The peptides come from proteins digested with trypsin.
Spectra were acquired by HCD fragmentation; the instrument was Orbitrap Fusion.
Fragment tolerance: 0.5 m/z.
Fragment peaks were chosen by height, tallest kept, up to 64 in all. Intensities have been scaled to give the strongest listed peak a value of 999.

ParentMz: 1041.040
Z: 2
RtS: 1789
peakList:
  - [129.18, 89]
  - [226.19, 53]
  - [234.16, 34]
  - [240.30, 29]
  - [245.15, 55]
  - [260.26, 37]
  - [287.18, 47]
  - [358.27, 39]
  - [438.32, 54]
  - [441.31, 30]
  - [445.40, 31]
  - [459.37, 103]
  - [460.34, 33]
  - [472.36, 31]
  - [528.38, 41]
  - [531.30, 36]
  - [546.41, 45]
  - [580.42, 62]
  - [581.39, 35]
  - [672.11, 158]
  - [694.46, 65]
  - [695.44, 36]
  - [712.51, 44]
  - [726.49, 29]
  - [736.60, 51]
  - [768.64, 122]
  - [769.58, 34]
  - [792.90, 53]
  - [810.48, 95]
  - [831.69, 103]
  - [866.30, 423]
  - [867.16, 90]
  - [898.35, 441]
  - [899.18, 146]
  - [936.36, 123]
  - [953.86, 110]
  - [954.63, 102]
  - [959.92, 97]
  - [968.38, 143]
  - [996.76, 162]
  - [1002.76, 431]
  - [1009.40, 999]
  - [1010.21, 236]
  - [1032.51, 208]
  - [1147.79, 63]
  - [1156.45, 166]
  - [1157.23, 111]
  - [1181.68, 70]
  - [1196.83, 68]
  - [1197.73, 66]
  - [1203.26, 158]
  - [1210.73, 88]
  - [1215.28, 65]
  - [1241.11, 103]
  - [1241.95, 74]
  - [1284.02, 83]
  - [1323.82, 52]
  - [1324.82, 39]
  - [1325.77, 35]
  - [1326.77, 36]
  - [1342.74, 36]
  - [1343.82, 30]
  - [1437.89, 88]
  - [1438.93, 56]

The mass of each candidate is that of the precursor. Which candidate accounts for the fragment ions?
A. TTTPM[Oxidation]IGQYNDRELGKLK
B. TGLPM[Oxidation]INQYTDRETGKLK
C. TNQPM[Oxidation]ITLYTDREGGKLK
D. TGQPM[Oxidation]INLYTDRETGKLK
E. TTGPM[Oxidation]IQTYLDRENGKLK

Choice D, TGQPM[Oxidation]INLYTDRETGKLK.

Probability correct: 0.99
Fragment matches:
129.18 y(1)-H2O+
260.26 y(2)+
287.18 b(3)+
445.40 y(4)+
528.38 y(5)-H2O+
531.30 b(5)+
546.41 y(5)+
768.64 b(13)++
831.69 y(7)+
898.35 y(15)++
1210.73 y(10)+
1323.82 y(11)+
1324.82 y(11)+ M+1
1437.89 y(12)+
1438.93 y(12)+ M+1